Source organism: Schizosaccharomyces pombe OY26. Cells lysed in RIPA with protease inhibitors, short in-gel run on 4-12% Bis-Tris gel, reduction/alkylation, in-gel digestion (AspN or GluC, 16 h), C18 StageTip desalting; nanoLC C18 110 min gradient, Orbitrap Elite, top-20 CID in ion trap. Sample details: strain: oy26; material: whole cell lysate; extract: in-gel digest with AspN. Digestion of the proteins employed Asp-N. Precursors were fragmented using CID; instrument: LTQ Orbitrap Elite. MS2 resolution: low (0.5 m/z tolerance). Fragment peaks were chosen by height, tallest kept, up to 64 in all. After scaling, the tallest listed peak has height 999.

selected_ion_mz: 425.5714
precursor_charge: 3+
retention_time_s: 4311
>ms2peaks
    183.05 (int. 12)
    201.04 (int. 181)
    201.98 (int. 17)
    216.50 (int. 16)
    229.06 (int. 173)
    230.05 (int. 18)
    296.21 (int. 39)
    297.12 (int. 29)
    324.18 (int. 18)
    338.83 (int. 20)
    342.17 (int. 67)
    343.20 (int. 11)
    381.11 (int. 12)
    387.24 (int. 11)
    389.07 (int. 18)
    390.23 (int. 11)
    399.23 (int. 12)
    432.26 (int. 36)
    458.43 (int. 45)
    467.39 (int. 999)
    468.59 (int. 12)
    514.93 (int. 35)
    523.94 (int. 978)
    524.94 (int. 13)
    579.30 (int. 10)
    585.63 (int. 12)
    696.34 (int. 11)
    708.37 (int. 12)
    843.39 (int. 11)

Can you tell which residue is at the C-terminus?
Lysine, K.

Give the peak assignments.
432.26 -> y(4) | 467.39 -> y(8)++ | 523.94 -> y(9)++ +I | 229.06 -> b(2) +DL | 342.17 -> b(3) +I | 458.43 -> y(8)-H2O++ | 514.93 -> y(9)-H2O++ | 201.04 -> a(2)

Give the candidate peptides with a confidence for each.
{"DLIPKEFPTSK": "99%"}